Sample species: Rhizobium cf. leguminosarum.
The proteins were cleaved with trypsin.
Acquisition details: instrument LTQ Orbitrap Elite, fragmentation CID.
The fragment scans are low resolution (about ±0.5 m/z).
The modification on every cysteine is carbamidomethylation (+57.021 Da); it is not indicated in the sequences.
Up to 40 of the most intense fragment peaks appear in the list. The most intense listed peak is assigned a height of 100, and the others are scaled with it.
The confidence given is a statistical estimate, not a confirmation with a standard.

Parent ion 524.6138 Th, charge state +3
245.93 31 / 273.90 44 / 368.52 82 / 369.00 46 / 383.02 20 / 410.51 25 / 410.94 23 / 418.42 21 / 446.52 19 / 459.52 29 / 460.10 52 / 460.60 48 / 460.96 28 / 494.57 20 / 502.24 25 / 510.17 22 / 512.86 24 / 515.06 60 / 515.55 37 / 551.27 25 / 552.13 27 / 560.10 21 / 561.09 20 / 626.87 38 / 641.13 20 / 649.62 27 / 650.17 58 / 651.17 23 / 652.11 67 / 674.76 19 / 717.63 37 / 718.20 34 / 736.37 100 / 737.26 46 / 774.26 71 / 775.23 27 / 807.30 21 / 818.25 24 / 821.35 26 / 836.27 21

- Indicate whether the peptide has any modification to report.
  No.

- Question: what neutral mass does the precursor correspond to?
  1570.820 Da; that is (m/z − 1.00728) times 3.

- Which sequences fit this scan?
  HSALENIAPHVEVR [99%]

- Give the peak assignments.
  273.90 = y2, 460.60 = y8++, 502.24 = y4, 510.17 = a5, 650.17 = b12++, 652.11 = b6, 674.76 = y12++, 717.63 = y13++, 736.37 = y6, 737.26 = y6 isotope, 807.30 = y7, 836.27 = b8